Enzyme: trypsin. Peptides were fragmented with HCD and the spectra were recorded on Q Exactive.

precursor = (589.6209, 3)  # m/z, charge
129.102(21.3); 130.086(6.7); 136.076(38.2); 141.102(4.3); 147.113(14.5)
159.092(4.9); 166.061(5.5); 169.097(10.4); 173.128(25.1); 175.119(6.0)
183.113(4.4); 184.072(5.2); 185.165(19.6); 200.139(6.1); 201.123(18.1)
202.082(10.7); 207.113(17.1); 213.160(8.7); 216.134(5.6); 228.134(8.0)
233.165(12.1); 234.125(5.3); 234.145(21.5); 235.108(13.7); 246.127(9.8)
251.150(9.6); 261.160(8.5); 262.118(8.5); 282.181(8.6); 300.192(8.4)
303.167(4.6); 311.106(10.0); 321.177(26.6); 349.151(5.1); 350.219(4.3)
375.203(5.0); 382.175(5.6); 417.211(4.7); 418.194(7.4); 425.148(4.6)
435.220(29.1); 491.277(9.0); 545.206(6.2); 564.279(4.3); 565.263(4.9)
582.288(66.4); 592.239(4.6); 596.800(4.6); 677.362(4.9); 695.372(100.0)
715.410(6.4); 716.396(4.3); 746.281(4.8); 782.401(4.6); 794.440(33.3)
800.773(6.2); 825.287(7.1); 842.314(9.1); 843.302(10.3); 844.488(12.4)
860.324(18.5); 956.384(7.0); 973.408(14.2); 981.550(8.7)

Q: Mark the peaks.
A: 147.113 [y1]; 234.145 [y2]; 321.177 [y3]; 435.220 [y4]; 582.288 [y5]; 695.372 [y6]; 794.440 [y7]; 235.108 [b2]; 382.175 [b3]; 545.206 [b4]; 746.281 [b7]; 860.324 [b8]; 973.408 [b9]; 129.102 [y1-H2O]; 130.086 [y1-NH3]; 216.134 [y2-H2O]; 303.167 [y3-H2O]; 417.211 [y4-H2O]; 418.194 [y4-NH3]; 564.279 [y5-H2O]; 565.263 [y5-NH3]; 677.362 [y6-H2O]; 842.314 [b8-H2O]; 843.302 [b8-NH3]; 956.384 [b9-NH3]; 207.113 [a2]; 184.072 [int(SN-H2O)]; 185.165 [int(LV-CO)]; 200.139 [int(NL-CO)]; 202.082 [int(SN)]; 213.160 [int(LV)]; 228.134 [int(NL)]; 233.165 [int(IF-CO)]; 234.125 [int(FN-CO)]; 261.160 [int(IF)]; 262.118 [int(FN)]; 311.106 [int(FM[+31.9898])]; 349.151 [int(FNS)]; 375.203 [int(IFN)]; 425.148 [int(FM[+31.9898]GG)]; 136.076 [imm Y]

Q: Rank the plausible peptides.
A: YAFM[+31.9898]GGSNLVIFNSSK
Certainty: 90%

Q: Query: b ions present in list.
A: b2, b3, b4, b7, b8 and b9.

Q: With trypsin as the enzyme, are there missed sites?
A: The peptide contains none.

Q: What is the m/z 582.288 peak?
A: The signal at m/z 582.288 is annotated y5: the last 5 residues (FNSSK), charge 1+.

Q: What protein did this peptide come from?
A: Extracellular solute-binding protein family 1 (Cthe_1020, A3DE73, Acetivibrio thermocellus), residues 329 to 344.